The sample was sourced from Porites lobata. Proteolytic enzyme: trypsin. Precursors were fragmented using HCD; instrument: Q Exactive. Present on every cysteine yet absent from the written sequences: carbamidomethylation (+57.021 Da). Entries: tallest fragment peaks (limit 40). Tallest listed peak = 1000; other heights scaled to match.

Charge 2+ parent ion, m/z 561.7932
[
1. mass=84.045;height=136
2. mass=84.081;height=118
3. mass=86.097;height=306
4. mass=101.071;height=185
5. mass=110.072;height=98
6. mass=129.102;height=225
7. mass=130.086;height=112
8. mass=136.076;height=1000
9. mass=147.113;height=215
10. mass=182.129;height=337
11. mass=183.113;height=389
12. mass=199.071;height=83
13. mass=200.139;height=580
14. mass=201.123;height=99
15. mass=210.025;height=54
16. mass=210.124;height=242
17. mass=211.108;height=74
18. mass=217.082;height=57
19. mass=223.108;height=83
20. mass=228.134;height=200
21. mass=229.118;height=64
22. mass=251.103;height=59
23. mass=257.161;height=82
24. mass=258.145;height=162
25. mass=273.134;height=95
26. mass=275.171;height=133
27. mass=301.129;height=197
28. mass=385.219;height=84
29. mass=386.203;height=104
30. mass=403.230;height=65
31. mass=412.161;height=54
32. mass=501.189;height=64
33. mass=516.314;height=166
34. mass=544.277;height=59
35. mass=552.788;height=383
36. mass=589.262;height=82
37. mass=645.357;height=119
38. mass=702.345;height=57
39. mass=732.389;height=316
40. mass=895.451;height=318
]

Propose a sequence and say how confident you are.
QVYSELQQK, 99%

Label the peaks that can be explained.
84.05 immonium E-H2O, 84.08 immonium K-NH3, 86.10 immonium L/I, 101.07 a1, 129.10 y1-H2O, 130.09 y1-NH3, 136.08 immonium Y, 147.11 y1, 199.07 int. SE-H2O, 200.14 a2, 210.12 b2-H2O, 211.11 b2-NH3, 217.08 int. SE, 223.11 int. YS-CO, 228.13 b2, 251.10 int. YS, 257.16 y2-H2O, 258.15 y2-NH3, 275.17 y2, 385.22 y3-H2O, 386.20 y3-NH3, 403.23 y3, 516.31 y4, 552.79 prec-H2O++, 589.26 b5-H2O, 645.36 y5, 702.35 b6-H2O, 732.39 y6, 895.45 y7